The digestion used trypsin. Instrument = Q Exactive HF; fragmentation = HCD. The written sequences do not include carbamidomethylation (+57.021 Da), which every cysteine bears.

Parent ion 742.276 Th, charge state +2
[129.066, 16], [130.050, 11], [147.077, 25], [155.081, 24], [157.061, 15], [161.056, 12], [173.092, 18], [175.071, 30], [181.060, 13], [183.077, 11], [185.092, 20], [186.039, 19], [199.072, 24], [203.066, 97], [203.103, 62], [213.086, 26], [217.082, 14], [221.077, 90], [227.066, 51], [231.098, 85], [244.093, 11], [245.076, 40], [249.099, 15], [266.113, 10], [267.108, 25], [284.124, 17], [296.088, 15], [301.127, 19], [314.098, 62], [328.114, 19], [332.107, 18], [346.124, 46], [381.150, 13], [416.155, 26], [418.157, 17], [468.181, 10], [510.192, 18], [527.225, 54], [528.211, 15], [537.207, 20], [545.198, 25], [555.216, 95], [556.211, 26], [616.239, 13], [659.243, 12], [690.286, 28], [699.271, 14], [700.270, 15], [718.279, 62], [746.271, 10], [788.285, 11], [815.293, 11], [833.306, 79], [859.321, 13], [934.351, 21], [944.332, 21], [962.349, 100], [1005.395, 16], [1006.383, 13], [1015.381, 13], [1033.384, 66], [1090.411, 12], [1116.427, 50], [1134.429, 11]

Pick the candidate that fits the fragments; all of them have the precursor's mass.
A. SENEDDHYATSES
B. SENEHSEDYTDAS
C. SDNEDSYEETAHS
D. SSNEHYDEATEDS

It's D: SSNEHYDEATEDS.

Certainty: 0.99
Fragment matches:
a2+	147.077
AT-H2O internal	155.081
b2-H2O+	157.061
AT internal	173.092
b2+	175.071
y2-H2O+	203.066
TE-CO internal	203.103
TE-H2O internal	213.086
DE-CO internal	217.082
y2+	221.077
DE-H2O internal	227.066
TE internal	231.098
NE internal	244.093
DE internal	245.076
EH-H2O internal	249.099
EH internal	267.108
HY internal	301.127
TED-H2O internal	328.114
y3-H2O+	332.107
TED internal	346.124
NEH internal	381.150
HYD internal	416.155
b4+	418.157
SNEH internal	468.181
a5+	527.225
b5-H2O+	537.207
EHYD internal	545.198
b5+	555.216
a6+	690.286
b6-H2O+	700.270
b6+	718.279
b7-H2O+	815.293
b7+	833.306
a8+	934.351
b8-H2O+	944.332
b8+	962.349
a9+	1005.395
b9-H2O+	1015.381
b9+	1033.384
b10-H2O+	1116.427
b10+	1134.429